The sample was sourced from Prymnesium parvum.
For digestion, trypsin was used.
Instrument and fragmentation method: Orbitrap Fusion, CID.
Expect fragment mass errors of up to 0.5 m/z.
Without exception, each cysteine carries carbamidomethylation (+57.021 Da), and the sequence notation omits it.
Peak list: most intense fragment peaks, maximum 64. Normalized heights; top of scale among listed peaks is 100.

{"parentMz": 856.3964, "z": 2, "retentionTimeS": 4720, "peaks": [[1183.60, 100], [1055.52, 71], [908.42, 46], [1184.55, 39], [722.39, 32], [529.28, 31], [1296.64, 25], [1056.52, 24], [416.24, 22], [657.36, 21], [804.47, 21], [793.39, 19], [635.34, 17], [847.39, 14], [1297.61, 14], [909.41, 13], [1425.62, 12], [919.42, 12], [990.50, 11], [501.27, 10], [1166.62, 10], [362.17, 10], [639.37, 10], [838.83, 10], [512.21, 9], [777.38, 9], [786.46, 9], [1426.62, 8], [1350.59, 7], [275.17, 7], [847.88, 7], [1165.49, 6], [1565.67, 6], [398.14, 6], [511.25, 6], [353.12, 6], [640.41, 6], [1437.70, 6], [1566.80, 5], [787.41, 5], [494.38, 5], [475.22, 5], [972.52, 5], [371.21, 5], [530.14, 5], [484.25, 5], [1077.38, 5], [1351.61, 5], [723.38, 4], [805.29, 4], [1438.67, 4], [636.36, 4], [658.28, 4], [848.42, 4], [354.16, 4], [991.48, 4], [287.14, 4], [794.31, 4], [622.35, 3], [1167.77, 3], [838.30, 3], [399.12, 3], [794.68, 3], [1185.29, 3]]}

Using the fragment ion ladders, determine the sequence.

Converting the precursor at m/z 856.3964 (2+) to neutral mass gives 1710.778 Da.

The y series is read from the C-terminus and starts from water plus a proton (19.018):
y? 275.17: +256.15 = a gap consistent with K/Q + K/Q
y? 362.17: +87.00 = S
y? 475.22: +113.05 = L/I
y? 635.34: +160.12 = C(+57.02)
y? 722.39: +87.05 = S
y? 793.39: +71.00 = A
y? 908.42: +115.03 = D
y? 1055.52: +147.10 = F
y? 1183.60: +128.08 = K/Q
y? 1296.64: +113.04 = L/I
y? 1425.62: +128.98 = E
Between the last y ion and the whole peptide (MH+): 286.17 = a gap that this step does not resolve

b series | from N-terminus | start H+ (1.007):
b? 287.14: +286.13 = a gap that this step does not resolve
b? 416.24: +129.10 = E
b? 529.28: +113.04 = L/I
b? 657.36: +128.08 = K/Q
b? 804.47: +147.11 = F
b? 919.42: +114.95 = D
b? 990.50: +71.08 = A
b? 1077.38: +86.88 = S
b? 1350.59: +273.21 = tentatively C(+57.02) + L/I, or S + W, order unknown
b? 1437.70: +87.11 = S
b? 1565.67: +127.97 = tentatively K/Q, or A + G, order unknown
Between the last b ion and the whole peptide (MH+ - H2O): 128.10 = K/Q

These singly charged ions give only part of the sequence: [gap 286.13]EL(K/Q)FDASCLS[gap 127.97](K/Q). L stands for leucine or isoleucine, which have the same mass.

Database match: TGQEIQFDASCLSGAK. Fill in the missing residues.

The gap of 286.13 is TGQ, calculated 286.128.
The gap of 127.97 is GA, calculated 128.059.
Its calculated mass is 1710.788 Da, and the precursor gives 1710.778.

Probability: 0.99
Assignments: {"275.17": "y3+", "362.17": "y4+", "475.22": "y5+", "635.34": "y6+", "722.39": "y7+", "793.39": "y8+", "908.42": "y9+", "1055.52": "y10+", "1183.60": "y11+", "1296.64": "y12+", "1425.62": "y13+", "777.38": "y14++", "287.14": "b3+", "416.24": "b4+", "529.28": "b5+", "657.36": "b6+", "804.47": "b7+", "919.42": "b8+", "990.50": "b9+", "1077.38": "b10+", "1350.59": "b12+", "1437.70": "b13+", "1565.67": "b15+", "1165.49": "y11-H2O+", "1166.62": "y11-NH3+", "398.14": "b4-H2O+", "511.25": "b5-H2O+", "512.21": "b5-NH3+", "639.37": "b6-H2O+", "786.46": "b7-H2O+", "972.52": "b9-H2O+", "501.27": "a5+", "847.39": "p-H2O++", "530.14": "b5+ iso1", "636.36": "y6+ iso1", "658.28": "b6+ iso1", "723.38": "y7+ iso1", "794.31": "y8+ iso1", "805.29": "b7+ iso1", "909.41": "y9+ iso1", "991.48": "b9+ iso1", "1056.52": "y10+ iso1", "1167.77": "y11-NH3+ iso1", "1184.55": "y11+ iso1", "1297.61": "y12+ iso1", "1351.61": "b12+ iso1", "1426.62": "y13+ iso1", "1438.67": "b13+ iso1", "1566.80": "b15+ iso1"}